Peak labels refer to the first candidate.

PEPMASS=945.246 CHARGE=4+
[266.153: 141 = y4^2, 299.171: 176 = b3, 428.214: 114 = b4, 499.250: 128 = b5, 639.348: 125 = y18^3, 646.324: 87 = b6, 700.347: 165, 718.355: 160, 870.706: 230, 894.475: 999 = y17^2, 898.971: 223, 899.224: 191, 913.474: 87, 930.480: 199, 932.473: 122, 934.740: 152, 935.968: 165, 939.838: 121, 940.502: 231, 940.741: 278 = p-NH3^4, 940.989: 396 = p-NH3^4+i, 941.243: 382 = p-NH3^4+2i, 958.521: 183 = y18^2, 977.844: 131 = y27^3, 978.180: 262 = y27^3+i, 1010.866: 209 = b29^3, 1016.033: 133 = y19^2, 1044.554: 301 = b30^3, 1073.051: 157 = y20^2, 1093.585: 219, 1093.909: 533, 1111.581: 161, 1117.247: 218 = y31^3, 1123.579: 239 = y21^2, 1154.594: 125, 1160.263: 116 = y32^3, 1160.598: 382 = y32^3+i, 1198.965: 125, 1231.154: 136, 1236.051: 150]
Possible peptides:
  ANLEAFTVDKDITLTNDKPATAIGVIGNFTDAERR as its M+1 isotope (90%)
Modifications: none
Elemental formula: C164H266N46O56
Monoisotopic mass: 3775.9381 Da
Intensity explained: 60%
Bond coverage: 13 of 34
Source protein: Kinesin-1 heavy chain (KIF5B, P33176)
Precursor neutral mass: 3776.955 Da (M+1 peak)
Stretches of unproven order: A1-L3, T7-V8, D9-L14, P19-F29, A32-R35

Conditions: Sample: Homo sapiens. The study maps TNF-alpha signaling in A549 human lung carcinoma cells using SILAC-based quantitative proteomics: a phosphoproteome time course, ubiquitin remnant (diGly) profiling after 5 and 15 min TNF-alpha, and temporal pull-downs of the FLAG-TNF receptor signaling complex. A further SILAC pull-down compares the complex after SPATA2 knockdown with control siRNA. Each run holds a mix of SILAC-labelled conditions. The sample: strain: A549; material: cells; treatment: TNF-alpha; extract: FLAG-TNF receptor complex pull-down, in-gel digestion; method: SILAC labelling; fraction: 2. The proteins were cleaved with trypsin. How were the ions fragmented? By HCD.